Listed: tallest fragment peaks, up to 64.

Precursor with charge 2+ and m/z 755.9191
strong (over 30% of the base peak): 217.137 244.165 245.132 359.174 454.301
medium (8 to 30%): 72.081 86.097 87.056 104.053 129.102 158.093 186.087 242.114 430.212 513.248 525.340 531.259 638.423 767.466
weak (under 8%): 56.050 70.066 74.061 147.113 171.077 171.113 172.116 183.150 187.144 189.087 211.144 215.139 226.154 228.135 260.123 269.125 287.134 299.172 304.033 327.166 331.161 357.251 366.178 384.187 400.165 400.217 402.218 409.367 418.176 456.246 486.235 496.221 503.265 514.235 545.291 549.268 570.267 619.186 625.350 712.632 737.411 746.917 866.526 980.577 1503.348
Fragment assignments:
147.113 y1
244.165 y2
357.251 y3
454.301 y4
525.340 y5
638.423 y6
767.466 y7
866.526 y8
980.577 y10
245.132 b2
359.174 b3
430.212 b4
531.259 b5
129.102 y1-H2O
226.154 y2-H2O
513.248 b5-H2O
514.235 b5-NH3
570.267 b6-H2O
217.137 a2
402.218 a4
503.265 a5
746.917 precursor-H2O²⁺
158.093 internal-NA-CO
183.150 internal-PI-CO
186.087 internal-NA
211.144 internal-PI
228.135 internal-LN
269.125 internal-NAT-H2O
287.134 internal-NAT
299.172 internal-LNA
400.217 internal-LNAT
70.066 imm. P
72.081 imm. V
74.061 imm. T
86.097 imm. L/I
87.056 imm. N
104.053 imm. M
Candidate: MLNATGGVEIAPIPK (confident, 99%)
Mods: none | Elemental formula: C67H115N17O20S | Monoisotopic mass: 1509.8225 Da | Error: +0.8 ppm | Matched intensity: 82% | Protein match: Solute carrier family 25 (Mitochondrial phosphate transporter), member 3 (CNAG_06377, J9W358) | Position in protein: 356-370 | Taxon: Cryptococcus neoformans

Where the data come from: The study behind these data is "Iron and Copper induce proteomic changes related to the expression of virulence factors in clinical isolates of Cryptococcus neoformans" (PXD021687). Origin (species): Cryptococcus neoformans VNI. The study asks how combined iron and copper exposure changes the cytoplasmic proteome of two clinical isolates of Cryptococcus neoformans var. grubii VNI with high and low pathogenicity. Each isolate was grown in minimal medium with or without 50 µM iron plus 500 µM copper, in four biological replicates, and the conditions were compared by label-free quantitative proteomics. Cleaved with trypsin. Recorded on Q Exactive HF.